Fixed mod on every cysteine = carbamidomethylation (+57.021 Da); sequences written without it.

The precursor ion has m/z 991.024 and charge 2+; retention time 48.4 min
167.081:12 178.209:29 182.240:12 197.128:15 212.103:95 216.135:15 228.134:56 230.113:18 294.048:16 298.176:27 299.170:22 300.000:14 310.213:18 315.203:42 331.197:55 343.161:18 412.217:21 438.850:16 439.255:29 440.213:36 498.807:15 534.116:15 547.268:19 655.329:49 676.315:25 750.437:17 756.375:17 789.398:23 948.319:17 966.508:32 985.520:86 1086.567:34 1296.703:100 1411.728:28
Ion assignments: 197.13 PV internal, 212.10 b3-18, 216.14 y2-18, 228.13 IN internal, 230.11 b3, 298.18 TPV internal, 299.17 AIN internal, 310.21 PVI internal, 331.20 y3, 343.16 NLD internal, 439.26 LDPL internal, 440.21 b5-17, 547.27 y5, 655.33 PVIETD internal, 676.32 y6, 789.40 y7, 985.52 y9, 1086.57 y10, 1296.70 y12, 1411.73 y13
Assignment: ASAINLDPLTPVIETDPSK (0.99)
Mods: none | Theoretical neutral mass: 1980.0415 Da | Explained intensity: 74% | Cleavages seen: 9 of 18 | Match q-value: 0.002 | From protein: SusC-like TonB-dependent receptor (Fjoh_1560, A5FJN2) | Residues: 387-405 | Protein's organism: Flavobacterium johnsoniae | Measured neutral mass: 1980.033 Da | Residues the ladder does not order: A1-A3, I4-L6, P8-L9, P11-V12, T15-D16, P17-K19

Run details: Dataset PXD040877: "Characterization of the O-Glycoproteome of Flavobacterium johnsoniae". The specimen is from Flavobacterium johnsoniae UW101. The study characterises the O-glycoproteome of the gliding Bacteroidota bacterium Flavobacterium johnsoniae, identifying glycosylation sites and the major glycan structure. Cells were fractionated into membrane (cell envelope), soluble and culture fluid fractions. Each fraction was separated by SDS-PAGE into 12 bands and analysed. Sample details: strain: UW101; extract: SDS-PAGE gel bands, trypsin digest. Digest: trypsin. Instrument of acquisition: Orbitrap Fusion Lumos.